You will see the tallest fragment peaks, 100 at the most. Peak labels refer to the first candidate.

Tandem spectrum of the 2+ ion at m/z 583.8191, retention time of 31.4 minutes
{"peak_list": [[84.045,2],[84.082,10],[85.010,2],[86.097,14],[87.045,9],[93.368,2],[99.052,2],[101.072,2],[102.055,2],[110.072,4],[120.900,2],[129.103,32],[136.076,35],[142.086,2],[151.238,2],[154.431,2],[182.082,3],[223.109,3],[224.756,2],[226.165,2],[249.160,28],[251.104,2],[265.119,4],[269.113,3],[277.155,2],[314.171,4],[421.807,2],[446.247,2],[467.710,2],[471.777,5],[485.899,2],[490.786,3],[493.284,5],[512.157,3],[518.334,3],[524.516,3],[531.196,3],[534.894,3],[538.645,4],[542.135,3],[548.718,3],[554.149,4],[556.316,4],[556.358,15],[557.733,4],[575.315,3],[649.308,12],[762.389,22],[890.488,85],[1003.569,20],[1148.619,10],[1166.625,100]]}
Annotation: {"84.082": "imm. K-NH3", "86.097": "imm. L/I", "110.072": "imm. H", "136.076": "imm. Y", "182.082": "y1", "249.160": "a2", "251.104": "y2-H2O", "269.113": "y2", "277.155": "b2", "493.284": "b8(2+)", "518.334": "b4", "649.308": "y5", "762.389": "y6", "890.488": "y7", "1003.569": "y8", "1166.625": "precursor"}
Call: YLKIRHSSY
Estimated confidence: 99%
Modified residues: none
Elemental formula: C54H83N15O14
Error: -0.6 ppm
Cleavages seen: 6 of 8
Protein match: Prostate androgen-regulated mucin-like protein 1 (PARM1, Q6UWI2)
Species: Homo sapiens
Observed mass: 1165.624 Da

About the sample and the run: Species of origin: Homo sapiens. Conditions of this sample: material: lung tumor tissue; clinical group: non-small cell lung carcinoma; extract: MHC class I immunoprecipitation (W6/32), eluted peptides. These are peptides measured without any protease digest. Instrument used: orbitrap.